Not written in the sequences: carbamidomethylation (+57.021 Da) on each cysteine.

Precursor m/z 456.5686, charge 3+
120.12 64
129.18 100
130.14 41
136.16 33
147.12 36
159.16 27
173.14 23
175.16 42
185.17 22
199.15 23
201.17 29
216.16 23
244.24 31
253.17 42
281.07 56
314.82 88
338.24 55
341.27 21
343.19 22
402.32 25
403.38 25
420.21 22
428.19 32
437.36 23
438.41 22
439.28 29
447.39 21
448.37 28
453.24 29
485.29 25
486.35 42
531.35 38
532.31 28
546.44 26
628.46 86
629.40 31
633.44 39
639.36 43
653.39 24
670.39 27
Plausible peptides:
#1 HTVVSDTPENLR: 0.99
PTMs: none
Stretches of unproven order: H1-T2, S5-D6, N10-L11
Fragment ions: 314.82 y5++ | 628.46 y5+ | 120.12 b2++ | 338.24 b3+ | 639.36 b6+ | 175.16 y1+ | 531.35 y4+ | 629.40 y5+ 13C | 402.32 y3+ | 437.36 b4+

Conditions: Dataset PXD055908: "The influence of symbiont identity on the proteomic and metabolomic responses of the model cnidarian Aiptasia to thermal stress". In terms of species, the sample is from Exaiptasia diaphana. The study asks how the identity of the dinoflagellate symbiont (native Breviolum minutum versus non-native Symbiodinium microadriaticum or Durusdinium trenchii) shapes the host proteome and metabolome response of the anemone Aiptasia to heat stress. Inoculated anemones were kept at control temperature or ramped to 32 °C, with 5 replicate jars per symbiont and temperature, and the host fraction was analysed. Recorded for this sample: material: host tissue fraction (symbionts removed). The protease here was trypsin. Spectra were recorded on Orbitrap Fusion Lumos using HCD fragmentation. Low-resolution MS/MS; allow 0.5 m/z on fragment masses.